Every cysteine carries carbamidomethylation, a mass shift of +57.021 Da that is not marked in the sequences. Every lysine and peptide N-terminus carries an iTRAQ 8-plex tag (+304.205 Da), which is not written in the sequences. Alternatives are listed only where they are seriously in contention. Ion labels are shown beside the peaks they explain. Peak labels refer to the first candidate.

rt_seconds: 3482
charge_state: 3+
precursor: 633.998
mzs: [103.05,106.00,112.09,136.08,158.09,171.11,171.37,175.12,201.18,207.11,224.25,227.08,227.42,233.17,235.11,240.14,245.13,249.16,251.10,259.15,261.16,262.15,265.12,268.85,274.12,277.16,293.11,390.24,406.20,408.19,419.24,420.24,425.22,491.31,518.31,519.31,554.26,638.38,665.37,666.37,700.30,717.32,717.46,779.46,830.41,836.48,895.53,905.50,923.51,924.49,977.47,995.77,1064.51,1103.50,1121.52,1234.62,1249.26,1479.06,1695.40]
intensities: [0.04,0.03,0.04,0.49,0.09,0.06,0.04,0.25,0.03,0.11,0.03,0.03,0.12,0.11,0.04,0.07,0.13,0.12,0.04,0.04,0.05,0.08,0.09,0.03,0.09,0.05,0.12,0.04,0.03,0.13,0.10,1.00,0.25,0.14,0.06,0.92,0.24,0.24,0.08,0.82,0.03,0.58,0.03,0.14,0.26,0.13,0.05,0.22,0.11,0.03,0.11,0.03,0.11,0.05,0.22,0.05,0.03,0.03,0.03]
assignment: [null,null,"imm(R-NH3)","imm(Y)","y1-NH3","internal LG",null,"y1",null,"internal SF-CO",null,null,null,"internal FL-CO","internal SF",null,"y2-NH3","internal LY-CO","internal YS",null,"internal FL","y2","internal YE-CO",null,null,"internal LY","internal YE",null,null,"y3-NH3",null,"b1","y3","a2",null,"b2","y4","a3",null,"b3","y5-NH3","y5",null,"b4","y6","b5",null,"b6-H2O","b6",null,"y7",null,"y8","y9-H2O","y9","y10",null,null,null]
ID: DVFLGSFLYEYSR (99%)
Modified residues: only the fixed ones
Bond coverage: 12 of 12
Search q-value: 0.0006
Measured neutral mass: 1898.972 Da
Order taken from the database: none

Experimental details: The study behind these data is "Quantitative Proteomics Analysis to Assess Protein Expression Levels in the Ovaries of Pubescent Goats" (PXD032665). The sample comes from Capra hircus. Conditions of this sample: strain: Anhui white goat; material: ovary; itraq mix: prepubertal and pubertal ovaries. Peptides were generated by digestion with trypsin. Recorded on Q Exactive HF.